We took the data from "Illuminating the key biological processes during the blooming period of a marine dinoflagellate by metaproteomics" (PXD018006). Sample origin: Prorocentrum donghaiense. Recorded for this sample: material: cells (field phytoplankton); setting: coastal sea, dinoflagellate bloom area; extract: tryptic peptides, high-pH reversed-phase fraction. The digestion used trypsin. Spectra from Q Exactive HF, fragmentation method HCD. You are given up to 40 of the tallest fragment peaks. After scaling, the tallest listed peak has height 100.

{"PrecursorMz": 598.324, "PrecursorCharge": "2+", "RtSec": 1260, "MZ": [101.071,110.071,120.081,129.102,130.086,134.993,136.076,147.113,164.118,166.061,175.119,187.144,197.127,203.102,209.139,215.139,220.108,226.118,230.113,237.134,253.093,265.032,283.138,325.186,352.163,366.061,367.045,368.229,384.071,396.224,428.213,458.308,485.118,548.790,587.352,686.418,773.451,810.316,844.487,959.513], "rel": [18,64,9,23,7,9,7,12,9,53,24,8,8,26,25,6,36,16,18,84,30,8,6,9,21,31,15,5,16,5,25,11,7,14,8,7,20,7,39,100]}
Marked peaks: 959.51 y9, 237.13 b2, 110.07 Imm-H, 844.49 y8, 253.09 internal-HD, 209.14 a2, 175.12 y1, 352.16 b3, 773.45 y7, 548.79 y10^2, 458.31 y4, 587.35 y5, 686.42 y6
Best hit: VHDASVEVLAR 99%
Formula: C51H86N16O17
Calculated monoisotopic mass: 1194.6357 Da
Matched intensity: 53%
Backbone bonds with an ion: 8 of 10
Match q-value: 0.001
Measured neutral mass: 1194.633 Da